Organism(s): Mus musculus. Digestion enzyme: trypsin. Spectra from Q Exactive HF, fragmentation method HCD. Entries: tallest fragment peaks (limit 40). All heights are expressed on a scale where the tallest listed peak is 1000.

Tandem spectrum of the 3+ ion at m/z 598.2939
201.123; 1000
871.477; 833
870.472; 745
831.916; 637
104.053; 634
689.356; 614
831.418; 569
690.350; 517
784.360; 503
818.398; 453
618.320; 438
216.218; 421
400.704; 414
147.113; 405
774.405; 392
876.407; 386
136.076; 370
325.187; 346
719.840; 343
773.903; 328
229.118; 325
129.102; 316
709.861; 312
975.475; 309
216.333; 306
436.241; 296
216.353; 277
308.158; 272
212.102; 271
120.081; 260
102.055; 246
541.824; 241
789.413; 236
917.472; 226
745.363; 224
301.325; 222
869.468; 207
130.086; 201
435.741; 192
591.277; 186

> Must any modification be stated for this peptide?
No modification to report.

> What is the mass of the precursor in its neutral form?
1791.860 Da. Working: subtract the proton mass 1.00728 from the m/z, then multiply by 3.

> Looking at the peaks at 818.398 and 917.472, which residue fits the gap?
The two peaks differ by 99.074; this matches valine (V), residue mass 99.068.

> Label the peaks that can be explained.
102.055 (imm(E)) | 104.053 (imm(M)) | 129.102 (y1-H2O) | 130.086 (y1-NH3) | 147.113 (y1) | 618.320 (y5) | 689.356 (y6) | 745.363 (b6) | 773.903 (y13(2+)) | 774.405 (y13(2+) 13C) | 818.398 (y7) | 831.418 (y14(2+)) | 831.916 (y14(2+) 13C) | 876.407 (b7) | 917.472 (y8) | 975.475 (b8)

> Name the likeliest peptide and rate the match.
{"MDQLRTMVEAADREK": "99%"}

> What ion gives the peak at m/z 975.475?
The peak at m/z 975.475 is the ion b8, which here means the first 8 residues (MDQLRTMV), charge 1+.

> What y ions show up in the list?
y1, y5, y6, y7, y8, y13 and y14.

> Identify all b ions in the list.
b6, b7 and b8.

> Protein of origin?
CAP-Gly domain-containing linker protein 1 (Clip1, Q922J3), residues 409 to 423.